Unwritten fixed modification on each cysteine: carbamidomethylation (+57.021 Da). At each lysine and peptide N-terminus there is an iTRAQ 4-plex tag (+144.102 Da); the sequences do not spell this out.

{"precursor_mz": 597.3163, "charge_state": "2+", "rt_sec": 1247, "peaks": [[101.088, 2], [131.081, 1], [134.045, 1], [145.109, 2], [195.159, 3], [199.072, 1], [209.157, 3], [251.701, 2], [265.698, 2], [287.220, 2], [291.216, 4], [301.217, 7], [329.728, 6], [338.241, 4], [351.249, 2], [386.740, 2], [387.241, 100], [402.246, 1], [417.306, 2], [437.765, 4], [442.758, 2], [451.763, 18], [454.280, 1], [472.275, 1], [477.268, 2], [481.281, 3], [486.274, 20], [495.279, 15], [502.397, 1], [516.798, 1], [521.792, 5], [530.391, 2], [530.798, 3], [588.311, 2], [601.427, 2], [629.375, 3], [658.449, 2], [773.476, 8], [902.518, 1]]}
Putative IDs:
#1 KLAGDESAD: 0.99
Modifications: only the fixed ones; Mass error: +0.1 ppm; Explained intensity: 79%; Cleavages seen: 8 of 8; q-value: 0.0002; Protein: Platelet basic protein (PPBP, P02775); Position in protein: 120-128; Taxon: Homo sapiens; Order not shown by the fragments: none
Peak assignments:
134.045  y1
417.306  b1
530.391  b2
601.427  b3
658.449  b4
329.728  b4(2+)
773.476  b5
387.241  b5(2+)
902.518  b6
451.763  b6(2+)
495.279  b7(2+)
530.798  b8(2+)
442.758  b6-H2O(2+)
486.274  b7-H2O(2+)
521.792  b8-H2O(2+)
502.397  a2
588.311  precursor-H2O(2+)
145.109  intact tag

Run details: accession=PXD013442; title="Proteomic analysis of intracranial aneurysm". Sample source (organism): Homo sapiens. Proteins were proteolysed with trypsin. Recorded with HCD fragmentation (instrument: LTQ Orbitrap).